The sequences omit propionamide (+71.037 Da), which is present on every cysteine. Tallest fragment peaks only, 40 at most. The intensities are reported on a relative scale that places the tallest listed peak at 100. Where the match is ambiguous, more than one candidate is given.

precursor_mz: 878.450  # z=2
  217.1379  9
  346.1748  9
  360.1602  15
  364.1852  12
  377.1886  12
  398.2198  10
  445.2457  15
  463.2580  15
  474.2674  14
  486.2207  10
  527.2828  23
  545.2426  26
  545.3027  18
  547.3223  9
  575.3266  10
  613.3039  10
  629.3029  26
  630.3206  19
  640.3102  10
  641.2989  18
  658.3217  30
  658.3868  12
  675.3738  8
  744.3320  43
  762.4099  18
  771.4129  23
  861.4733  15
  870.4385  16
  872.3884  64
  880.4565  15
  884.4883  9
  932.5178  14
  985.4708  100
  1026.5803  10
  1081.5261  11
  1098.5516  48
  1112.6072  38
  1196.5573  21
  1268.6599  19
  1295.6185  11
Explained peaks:
629.30: y5
744.33: y6 +D
872.39: y7 +Q
985.47: y8 +L
1098.55: y9 +I
1268.66: y11 +GL
360.16: b3 +MID
545.24: b5 +QG
658.32: b6 +L
771.41: b7 +I
884.49: b8 +L
1081.53: y9-17
640.31: b6-18
641.30: b6-17
217.14: a2
Sequence: MIDQGLILQDGSYFR
Certainty: firm
Mods: none; Molecular formula: C78H122N20O24S; Monoisotopic mass: 1754.8662 Da; Cleavages seen: 8 of 14; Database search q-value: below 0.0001; Protein match: Voltage-dependent R-type calcium channel subunit alpha-1E (CACNA1E, Q15878); Protein positions: 1205-1219; Organism: Homo sapiens
Looks chimeric with: VYTVVDEM(+15.99)FLAGEIR [z=2] - b3 364.19, b4 463.26, y4 474.27, y5 545.30, y6 658.39, y10 1196.56

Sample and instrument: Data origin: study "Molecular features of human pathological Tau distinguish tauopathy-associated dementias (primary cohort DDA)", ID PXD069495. This sample is of Homo sapiens origin. The enzyme used for digestion was trypsin. The instrument used was timsTOF Pro.